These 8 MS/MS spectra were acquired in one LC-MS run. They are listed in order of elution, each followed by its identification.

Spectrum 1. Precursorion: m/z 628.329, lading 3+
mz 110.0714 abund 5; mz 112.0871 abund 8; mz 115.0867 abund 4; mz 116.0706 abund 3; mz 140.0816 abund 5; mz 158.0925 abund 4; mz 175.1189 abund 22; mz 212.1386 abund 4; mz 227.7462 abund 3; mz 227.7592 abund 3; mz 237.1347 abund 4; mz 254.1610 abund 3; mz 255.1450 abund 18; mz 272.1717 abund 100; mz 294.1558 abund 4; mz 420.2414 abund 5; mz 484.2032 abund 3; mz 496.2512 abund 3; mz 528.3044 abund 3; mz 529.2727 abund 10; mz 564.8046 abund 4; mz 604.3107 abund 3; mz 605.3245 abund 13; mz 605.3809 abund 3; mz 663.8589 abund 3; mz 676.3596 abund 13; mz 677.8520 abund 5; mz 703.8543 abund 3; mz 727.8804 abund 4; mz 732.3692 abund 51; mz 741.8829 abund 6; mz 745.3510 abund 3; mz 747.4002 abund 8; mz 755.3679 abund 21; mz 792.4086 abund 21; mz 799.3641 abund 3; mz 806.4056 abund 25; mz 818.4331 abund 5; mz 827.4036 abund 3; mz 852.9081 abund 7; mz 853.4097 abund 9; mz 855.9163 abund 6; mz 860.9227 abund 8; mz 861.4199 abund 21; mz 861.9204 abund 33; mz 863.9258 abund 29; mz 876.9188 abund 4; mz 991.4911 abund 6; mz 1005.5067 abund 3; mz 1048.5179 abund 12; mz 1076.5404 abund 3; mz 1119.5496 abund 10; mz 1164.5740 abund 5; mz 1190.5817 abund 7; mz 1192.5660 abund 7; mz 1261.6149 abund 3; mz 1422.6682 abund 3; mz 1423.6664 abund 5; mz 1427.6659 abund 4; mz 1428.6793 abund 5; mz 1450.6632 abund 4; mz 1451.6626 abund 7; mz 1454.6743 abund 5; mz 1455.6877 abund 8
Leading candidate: [+304.2071]-DGGAAAAGPRPEQEPR, very strong
Molecular formula: C72[13C]7H128N24[15N]2O27 | Bonds covered: 11 of 15 | Observed mass: 1881.965 Da | Order not fixed by the main ion series: G3-A4, G8-R10, P11-E12
Peak assignments: immonium R-17 = 112.0871 | y1-17 = 158.0925 | y1 = 175.1189 | y2-18 = 254.1610 | y2-17 = 255.1450 | y2 = 272.1717 | b1 = 420.2414 | int PEQE = 484.2032 | y8-17(2+) = 496.2512 | y4 = 529.2727 | b10(2+) = 564.8046 | y11(2+) = 604.3107 | b4 = 605.3245 | b5 = 676.3596 | b12(2+) = 677.8520 | y14(2+) = 703.8543 | y15(2+) = 732.3692 | b13(2+) = 741.8829 | b6 = 747.4002 | y6 = 755.3679 | b14(2+) = 806.4056 | b7 = 818.4331 | y8-17 = 991.4911 | y9-17 = 1048.5179 | y10-17 = 1119.5496 | y11-17 = 1190.5817 | y12-17 = 1261.6149

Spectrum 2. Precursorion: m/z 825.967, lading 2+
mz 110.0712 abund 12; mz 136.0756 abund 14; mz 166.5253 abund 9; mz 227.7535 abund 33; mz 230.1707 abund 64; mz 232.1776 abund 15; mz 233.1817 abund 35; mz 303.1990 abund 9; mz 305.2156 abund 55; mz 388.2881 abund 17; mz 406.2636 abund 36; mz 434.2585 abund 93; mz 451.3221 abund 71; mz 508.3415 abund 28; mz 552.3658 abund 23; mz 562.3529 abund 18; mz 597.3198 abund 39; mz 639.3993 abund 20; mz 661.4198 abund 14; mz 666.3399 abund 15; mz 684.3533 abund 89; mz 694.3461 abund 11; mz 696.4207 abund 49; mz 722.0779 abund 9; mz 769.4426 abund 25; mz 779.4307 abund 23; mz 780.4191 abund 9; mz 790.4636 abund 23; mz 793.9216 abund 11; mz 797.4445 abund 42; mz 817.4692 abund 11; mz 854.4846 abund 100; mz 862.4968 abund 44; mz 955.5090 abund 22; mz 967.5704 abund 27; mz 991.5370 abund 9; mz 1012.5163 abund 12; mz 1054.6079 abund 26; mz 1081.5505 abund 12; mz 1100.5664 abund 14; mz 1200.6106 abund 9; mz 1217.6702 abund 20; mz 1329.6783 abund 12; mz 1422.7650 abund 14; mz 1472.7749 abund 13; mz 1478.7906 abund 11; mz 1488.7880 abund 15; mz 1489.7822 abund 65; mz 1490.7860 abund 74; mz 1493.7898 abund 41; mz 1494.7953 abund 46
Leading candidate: [+304.2071]-EYSIGTGSTK[+304.2071], very strong
Molecular formula: C60[13C]14H121N13[15N]4O24 | Bonds covered: 8 of 9 | Observed mass: 1649.919 Da | Order not fixed by the main ion series: G5-T6
Peak assignments: immonium Y = 136.0756 | cleaved tag = 305.2156 | a1 = 406.2636 | b1 = 434.2585 | y1 = 451.3221 | y2 = 552.3658 | b2 = 597.3198 | y3 = 639.3993 | b3-18 = 666.3399 | b3 = 684.3533 | y4 = 696.4207 | a4 = 769.4426 | b4-18 = 779.4307 | b4 = 797.4445 | y6 = 854.4846 | b6 = 955.5090 | y7 = 967.5704 | b7 = 1012.5163 | y8 = 1054.6079 | b8-18 = 1081.5505 | b9 = 1200.6106 | y9 = 1217.6702

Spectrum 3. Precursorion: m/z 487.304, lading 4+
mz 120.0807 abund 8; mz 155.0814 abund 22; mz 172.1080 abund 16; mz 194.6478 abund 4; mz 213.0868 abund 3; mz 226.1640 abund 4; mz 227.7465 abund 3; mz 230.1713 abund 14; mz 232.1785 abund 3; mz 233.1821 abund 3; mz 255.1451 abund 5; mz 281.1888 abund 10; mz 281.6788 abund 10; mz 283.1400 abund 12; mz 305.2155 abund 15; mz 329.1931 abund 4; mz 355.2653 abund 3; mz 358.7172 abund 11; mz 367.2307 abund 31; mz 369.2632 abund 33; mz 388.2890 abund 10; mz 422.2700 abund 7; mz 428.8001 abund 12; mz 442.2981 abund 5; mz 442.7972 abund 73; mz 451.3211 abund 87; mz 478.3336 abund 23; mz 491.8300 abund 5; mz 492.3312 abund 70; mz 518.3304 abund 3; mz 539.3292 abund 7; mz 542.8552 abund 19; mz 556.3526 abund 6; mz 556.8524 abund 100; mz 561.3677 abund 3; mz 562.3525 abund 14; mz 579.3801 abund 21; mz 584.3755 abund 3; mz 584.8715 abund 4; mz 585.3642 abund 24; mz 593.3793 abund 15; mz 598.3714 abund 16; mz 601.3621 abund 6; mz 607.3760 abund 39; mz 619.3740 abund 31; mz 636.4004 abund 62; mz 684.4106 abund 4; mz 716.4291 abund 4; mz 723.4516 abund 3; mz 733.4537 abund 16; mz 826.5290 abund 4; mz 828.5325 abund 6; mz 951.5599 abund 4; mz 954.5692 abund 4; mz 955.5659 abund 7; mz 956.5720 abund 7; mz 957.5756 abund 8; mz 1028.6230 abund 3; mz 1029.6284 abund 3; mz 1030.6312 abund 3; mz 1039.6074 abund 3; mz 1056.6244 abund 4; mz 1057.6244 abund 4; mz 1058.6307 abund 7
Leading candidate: [+304.2071]-K[+304.2071]FVETPGQK[+304.2071], very strong
Molecular formula: C71[13C]21H151N15[15N]6O23 | Bonds covered: 8 of 8 | Observed mass: 1945.187 Da | Order not fixed by the main ion series: none
Peak assignments: immonium F = 120.0807 | int PG = 155.0814 | y1(2+) = 226.1640 | y2-17(2+) = 281.6788 | int PGQ = 283.1400 | cleaved tag = 305.2155 | y4-17(2+) = 358.7172 | y4(2+) = 367.2307 | b1(2+) = 369.2632 | b2(2+) = 442.7972 | y1 = 451.3211 | b3(2+) = 492.3312 | b4(2+) = 556.8524 | y2-18 = 561.3677 | y2-17 = 562.3525 | y2 = 579.3801 | b5-18(2+) = 598.3714 | b5(2+) = 607.3760 | y3-17 = 619.3740 | y3 = 636.4004 | b7(2+) = 684.4106 | y4-17 = 716.4291 | y4 = 733.4537

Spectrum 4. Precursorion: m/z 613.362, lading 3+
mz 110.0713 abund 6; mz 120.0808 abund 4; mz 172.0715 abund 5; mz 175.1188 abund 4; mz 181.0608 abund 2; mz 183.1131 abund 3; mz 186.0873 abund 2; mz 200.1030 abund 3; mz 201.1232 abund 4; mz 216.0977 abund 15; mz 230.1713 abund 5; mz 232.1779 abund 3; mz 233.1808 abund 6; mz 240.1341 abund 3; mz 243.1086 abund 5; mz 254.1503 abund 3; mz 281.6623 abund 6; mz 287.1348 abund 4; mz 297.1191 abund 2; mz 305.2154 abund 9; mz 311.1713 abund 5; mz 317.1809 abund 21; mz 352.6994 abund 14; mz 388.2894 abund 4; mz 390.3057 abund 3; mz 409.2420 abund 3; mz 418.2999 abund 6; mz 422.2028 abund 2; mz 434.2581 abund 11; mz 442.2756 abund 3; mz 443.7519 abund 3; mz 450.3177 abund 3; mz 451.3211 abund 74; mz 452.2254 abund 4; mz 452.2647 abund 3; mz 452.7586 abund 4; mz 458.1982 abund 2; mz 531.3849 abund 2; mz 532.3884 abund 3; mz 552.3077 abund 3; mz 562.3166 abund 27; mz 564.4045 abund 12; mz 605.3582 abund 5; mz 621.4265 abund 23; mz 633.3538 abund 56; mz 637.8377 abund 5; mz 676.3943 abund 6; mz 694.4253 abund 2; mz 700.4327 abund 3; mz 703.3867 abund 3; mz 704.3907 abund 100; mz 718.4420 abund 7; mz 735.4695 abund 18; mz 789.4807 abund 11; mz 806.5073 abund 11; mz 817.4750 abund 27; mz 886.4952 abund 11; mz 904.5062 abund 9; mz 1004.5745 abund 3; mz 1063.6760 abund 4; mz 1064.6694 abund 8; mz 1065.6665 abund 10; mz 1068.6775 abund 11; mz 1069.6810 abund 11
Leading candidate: [+304.2071]-EQAALSQANGIK[+304.2071], very strong
Molecular formula: C67[13C]14H138N18[15N]4O25 | Bonds covered: 11 of 11 | Observed mass: 1837.064 Da | Order not fixed by the main ion series: none
Peak assignments: int NG = 172.0715 | int LS-18 = 183.1131 | int AN = 186.0873 | int QA = 200.1030 | int LS = 201.1232 | int SQ = 216.0977 | int ANG = 243.1086 | int SQA = 287.1348 | cleaved tag = 305.2154 | b1 = 434.2581 | y1 = 451.3211 | b2 = 562.3166 | y2 = 564.4045 | a3 = 605.3582 | y3 = 621.4265 | b3 = 633.3538 | a4 = 676.3943 | b4 = 704.3907 | y4-17 = 718.4420 | y4 = 735.4695 | y5-17 = 789.4807 | y5 = 806.5073 | b5 = 817.4750 | b6-18 = 886.4952 | b6 = 904.5062 | y7-17 = 1004.5745

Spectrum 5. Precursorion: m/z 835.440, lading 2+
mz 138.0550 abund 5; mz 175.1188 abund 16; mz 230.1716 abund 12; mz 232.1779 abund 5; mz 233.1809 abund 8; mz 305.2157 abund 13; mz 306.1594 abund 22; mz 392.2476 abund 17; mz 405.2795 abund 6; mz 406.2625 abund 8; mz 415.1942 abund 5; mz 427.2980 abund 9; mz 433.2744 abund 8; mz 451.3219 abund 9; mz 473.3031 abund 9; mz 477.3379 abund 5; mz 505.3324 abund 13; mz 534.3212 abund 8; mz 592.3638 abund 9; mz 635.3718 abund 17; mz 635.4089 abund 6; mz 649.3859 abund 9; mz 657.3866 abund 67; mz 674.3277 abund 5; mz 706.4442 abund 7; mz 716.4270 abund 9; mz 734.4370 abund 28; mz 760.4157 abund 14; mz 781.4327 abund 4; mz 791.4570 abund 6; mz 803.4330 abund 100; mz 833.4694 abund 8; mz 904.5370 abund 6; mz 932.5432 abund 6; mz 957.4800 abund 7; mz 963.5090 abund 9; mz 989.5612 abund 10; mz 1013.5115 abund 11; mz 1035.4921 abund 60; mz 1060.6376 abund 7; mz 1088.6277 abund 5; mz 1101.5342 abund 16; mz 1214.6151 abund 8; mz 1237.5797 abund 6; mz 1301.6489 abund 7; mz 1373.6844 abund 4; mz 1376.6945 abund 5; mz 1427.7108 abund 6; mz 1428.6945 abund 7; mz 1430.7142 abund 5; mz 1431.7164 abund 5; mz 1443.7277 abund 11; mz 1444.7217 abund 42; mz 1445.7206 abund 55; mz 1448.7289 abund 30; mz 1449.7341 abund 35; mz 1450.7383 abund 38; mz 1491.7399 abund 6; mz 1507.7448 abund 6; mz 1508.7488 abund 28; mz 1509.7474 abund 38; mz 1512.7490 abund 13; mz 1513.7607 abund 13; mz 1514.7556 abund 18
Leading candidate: [+304.2071]-SISGPSVGVM[+15.9949]EMR, strong
Molecular formula: C63[13C]7H121N17[15N]2O23S2 | Bonds covered: 10 of 12 | Observed mass: 1668.865 Da | Order not fixed by the main ion series: P5-S6, M10-E11
Peak assignments: y1 = 175.1188 | cleaved tag = 305.2157 | y2 = 306.1594 | b1 = 392.2476 | a2 = 477.3379 | b2 = 505.3324 | b3 = 592.3638 | b4 = 649.3859 | y6-64 = 674.3277 | prec-64(2+) = 803.4330 | b6 = 833.4694 | b7 = 932.5432 | y9-64 = 957.4800 | b8 = 989.5612 | a9 = 1060.6376 | b9 = 1088.6277 | y11-64 = 1101.5342 | y12-64 = 1214.6151

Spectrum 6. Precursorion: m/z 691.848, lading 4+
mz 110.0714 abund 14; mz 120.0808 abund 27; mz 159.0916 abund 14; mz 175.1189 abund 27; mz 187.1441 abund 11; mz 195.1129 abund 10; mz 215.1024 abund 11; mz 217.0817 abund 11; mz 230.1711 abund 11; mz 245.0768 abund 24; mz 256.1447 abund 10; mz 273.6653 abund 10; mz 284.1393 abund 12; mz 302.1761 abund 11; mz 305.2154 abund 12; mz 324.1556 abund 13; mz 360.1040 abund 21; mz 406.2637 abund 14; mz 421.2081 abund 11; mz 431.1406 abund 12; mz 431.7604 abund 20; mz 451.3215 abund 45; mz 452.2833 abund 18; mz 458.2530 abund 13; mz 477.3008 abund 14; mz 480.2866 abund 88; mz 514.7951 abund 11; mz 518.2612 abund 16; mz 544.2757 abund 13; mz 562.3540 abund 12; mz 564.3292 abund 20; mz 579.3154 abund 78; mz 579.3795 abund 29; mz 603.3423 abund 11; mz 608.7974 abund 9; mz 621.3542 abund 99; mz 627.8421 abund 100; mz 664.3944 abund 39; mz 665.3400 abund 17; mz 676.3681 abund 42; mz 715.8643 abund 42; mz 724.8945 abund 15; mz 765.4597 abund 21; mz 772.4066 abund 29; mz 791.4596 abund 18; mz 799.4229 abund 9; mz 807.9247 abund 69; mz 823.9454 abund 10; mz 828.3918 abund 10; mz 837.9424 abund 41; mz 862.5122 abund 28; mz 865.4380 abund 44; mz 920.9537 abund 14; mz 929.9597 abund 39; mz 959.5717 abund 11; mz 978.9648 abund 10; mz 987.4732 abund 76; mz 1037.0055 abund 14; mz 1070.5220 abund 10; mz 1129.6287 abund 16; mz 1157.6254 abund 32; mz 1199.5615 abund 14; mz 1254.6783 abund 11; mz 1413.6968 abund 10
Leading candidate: [+304.2071]-TASGAVDEDALTLEELEEQQRR, strong
Molecular formula: C108[13C]7H191N31[15N]2O45 | Bonds covered: 15 of 21 | Observed mass: 2763.363 Da | Order not fixed by the main ion series: E15-R21
Peak assignments: y1 = 175.1189 | int VD = 215.1024 | int DE-28 = 217.0817 | int DE = 245.0768 | cleaved tag = 305.2154 | int DED = 360.1040 | b1 = 406.2637 | int DEDA = 431.1406 | b2 = 477.3008 | y8(2+) = 544.2757 | b3 = 564.3292 | b4-18 = 603.3423 | y9(2+) = 608.7974 | b4 = 621.3542 | y10(2+) = 665.3400 | y11(2+) = 715.8643 | y12(2+) = 772.4066 | b6 = 791.4596 | y13(2+) = 807.9247 | y6-17 = 828.3918 | y14(2+) = 865.4380 | y15-18(2+) = 920.9537 | y15(2+) = 929.9597 | y16-17(2+) = 978.9648 | y16(2+) = 987.4732 | y17(2+) = 1037.0055 | y8-17 = 1070.5220 | y9-17 = 1199.5615 | y11-17 = 1413.6968

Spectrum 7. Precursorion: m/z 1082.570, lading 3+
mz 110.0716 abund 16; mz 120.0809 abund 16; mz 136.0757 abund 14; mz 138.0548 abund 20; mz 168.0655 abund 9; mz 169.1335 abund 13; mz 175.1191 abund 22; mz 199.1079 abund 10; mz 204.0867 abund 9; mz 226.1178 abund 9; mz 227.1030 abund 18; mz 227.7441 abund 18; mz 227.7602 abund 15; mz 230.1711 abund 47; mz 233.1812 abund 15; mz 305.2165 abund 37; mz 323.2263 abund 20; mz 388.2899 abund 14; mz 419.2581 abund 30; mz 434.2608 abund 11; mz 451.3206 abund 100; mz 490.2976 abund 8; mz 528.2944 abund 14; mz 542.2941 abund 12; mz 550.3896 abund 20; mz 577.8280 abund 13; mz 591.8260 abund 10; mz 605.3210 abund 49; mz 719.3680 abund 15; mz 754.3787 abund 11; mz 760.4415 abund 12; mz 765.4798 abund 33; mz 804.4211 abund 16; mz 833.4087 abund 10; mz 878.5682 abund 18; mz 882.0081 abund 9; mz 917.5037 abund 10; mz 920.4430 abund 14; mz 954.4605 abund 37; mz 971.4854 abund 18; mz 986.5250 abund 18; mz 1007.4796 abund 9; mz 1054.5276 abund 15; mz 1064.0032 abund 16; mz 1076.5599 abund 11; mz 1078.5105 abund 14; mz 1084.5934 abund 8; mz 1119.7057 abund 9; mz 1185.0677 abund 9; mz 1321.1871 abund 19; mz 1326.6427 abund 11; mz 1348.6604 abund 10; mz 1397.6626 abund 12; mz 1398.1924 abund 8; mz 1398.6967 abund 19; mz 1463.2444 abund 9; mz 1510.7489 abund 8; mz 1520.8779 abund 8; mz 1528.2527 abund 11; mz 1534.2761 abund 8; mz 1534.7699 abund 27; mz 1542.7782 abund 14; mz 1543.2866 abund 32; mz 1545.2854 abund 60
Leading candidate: [+304.2071]-NADNNSSAFTALSEERDQLLSQVK[+304.2071], very strong
Molecular formula: C125[13C]14H227N35[15N]4O49 | Bonds covered: 17 of 23 | Observed mass: 3244.688 Da | Order not fixed by the main ion series: F9-T10, S13-E14, E15-D17, Q18-L19, S21-Q22
Peak assignments: immonium F = 120.0809 | cleaved tag = 305.2165 | b1 = 419.2581 | y1 = 451.3206 | b2 = 490.2976 | y2 = 550.3896 | b3 = 605.3210 | b4 = 719.3680 | y10(2+) = 760.4415 | y4 = 765.4798 | b5 = 833.4087 | y5 = 878.5682 | b6 = 920.4430 | b7 = 1007.4796 | b17(2+) = 1064.0032 | prec-18(3+) = 1076.5599 | b8 = 1078.5105 | y16(2+) = 1084.5934 | y7 = 1119.7057 | y21(2+) = 1321.1871 | b10 = 1326.6427 | b22(2+) = 1348.6604 | b11 = 1397.6626 | b23(2+) = 1398.1924 | b23(2+) 13C = 1398.6967 | b12 = 1510.7489

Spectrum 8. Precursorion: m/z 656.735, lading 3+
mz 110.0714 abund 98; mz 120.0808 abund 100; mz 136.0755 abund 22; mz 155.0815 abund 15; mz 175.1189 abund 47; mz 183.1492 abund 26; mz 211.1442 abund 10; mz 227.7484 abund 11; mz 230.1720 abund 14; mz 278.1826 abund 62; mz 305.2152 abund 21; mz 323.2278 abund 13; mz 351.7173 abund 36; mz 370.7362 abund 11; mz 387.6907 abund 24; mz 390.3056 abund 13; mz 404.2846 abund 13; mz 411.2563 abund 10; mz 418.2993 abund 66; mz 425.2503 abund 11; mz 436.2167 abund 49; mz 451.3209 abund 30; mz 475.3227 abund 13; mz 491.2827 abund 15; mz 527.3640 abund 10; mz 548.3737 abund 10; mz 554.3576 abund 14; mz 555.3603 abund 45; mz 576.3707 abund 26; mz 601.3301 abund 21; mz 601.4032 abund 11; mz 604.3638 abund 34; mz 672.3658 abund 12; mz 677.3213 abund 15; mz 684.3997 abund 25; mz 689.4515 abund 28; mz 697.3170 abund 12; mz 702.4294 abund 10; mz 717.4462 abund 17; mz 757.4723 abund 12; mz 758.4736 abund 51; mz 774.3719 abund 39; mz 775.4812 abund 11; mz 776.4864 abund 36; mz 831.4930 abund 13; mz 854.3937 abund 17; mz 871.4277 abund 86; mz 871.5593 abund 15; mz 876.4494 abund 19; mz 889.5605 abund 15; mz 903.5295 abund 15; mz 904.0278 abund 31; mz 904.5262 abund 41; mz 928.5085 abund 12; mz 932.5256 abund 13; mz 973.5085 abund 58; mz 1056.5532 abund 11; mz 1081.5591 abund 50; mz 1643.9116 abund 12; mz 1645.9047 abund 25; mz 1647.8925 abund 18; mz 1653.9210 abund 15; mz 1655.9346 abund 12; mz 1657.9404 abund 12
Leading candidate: [+304.2071]-VK[+304.2071]AEAMEILLSR, strong
Molecular formula: C75[13C]14H156N18[15N]4O24S | Bonds covered: 5 of 11 | Observed mass: 1967.183 Da | Order not fixed by the main ion series: K2-E4, M6-E7, I8-S11
Peak assignments: y1 = 175.1189 | cleaved tag = 305.2152 | b1 = 404.2846 | b5(2+) = 554.3576 | y5 = 601.4032 | b7(2+) = 684.3997 | y8 = 932.5256
Further peaks fit a co-eluting peptide: [+304.2071]-LGTLSLPLPPAQTSDR, 3+, precursor 657.38. Ions: b2 = 475.3227 | b3 = 576.3707 | y6 = 677.3213 | b4 = 689.4515 | y7 = 774.3719 | b5 = 776.4864 | y8 = 871.4277

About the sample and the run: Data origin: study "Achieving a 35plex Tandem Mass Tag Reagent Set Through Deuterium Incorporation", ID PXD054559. The sample was taken from Homo sapiens. Sample conditions: material: cells. Proteolysis: trypsin. MS/MS fragmentation: HCD.